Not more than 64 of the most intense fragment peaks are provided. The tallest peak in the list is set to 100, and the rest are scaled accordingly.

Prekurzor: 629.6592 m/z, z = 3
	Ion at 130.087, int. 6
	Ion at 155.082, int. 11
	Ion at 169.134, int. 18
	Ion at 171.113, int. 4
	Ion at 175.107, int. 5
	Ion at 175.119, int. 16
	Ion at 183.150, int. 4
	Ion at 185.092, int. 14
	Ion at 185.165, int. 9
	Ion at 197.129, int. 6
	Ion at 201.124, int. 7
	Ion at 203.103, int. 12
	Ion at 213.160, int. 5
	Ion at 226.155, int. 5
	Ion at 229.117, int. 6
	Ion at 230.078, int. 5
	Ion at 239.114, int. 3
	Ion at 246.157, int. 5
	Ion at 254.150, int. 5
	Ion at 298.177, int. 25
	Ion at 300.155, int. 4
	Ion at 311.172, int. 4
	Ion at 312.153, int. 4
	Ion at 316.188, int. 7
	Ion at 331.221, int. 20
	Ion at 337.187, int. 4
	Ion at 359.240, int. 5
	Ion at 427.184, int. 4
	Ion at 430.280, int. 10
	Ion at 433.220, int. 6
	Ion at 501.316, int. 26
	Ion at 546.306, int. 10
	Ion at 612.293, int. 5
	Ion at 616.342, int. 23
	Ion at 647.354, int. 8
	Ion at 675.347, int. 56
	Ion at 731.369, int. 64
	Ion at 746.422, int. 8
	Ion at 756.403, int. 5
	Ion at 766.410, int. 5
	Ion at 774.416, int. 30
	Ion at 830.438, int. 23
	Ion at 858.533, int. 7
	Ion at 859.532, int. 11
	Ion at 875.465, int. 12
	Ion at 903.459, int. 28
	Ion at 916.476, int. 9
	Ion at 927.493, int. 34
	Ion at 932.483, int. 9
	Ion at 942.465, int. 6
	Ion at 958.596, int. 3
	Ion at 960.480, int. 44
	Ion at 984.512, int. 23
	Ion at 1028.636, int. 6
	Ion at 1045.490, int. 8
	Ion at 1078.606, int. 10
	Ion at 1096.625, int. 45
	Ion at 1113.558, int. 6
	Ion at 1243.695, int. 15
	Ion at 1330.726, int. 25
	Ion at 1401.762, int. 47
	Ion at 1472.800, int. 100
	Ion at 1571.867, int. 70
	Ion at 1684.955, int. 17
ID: RFELEVEGPVDDAALAR - confident, 99%
Mods: none
Calculated monoisotopic mass: 1885.9534 Da
Error: +1.3 ppm
Share of listed intensity explained: 50%
Backbone bonds with an ion: 14 of 16
Protein's organism: Streptomyces rimosus
Observed mass: 1885.956 Da
What each peak is:
mz,ion
155.082,int(GP)
169.134,int(PV-CO)
175.119,y_1+
197.129,int(PV)
201.124,int(EV-CO)
229.117,int(EV)
246.157,y_2+
254.150,int(GPV)
312.153,int(PVD)
359.240,y_3+
427.184,int(PVDD)
430.280,y_4+
433.220,b_3+
501.316,y_5+
546.306,b_4+
616.342,y_6+
647.354,a_5+
675.347,b_5+
731.369,y_7+
746.422,a_6+
756.403,b_6-H2O+
774.416,b_6+
830.438,y_8+
875.465,a_7+
903.459,b_7+
927.493,y_9+
932.483,a_8+
942.465,b_8-H2O+
960.480,b_8+
984.512,y_10+
1113.558,y_11+

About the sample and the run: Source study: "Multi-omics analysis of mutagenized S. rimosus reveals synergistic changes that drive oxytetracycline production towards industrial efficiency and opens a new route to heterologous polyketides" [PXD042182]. Species: Streptomyces rimosus subsp. rimosus. Sample conditions: material: cells. Proteins were digested with trypsin. The instrument in this experiment was Q Exactive HF. Processing: isotope clusters collapsed and converted to charge 1; other peaks left as measured.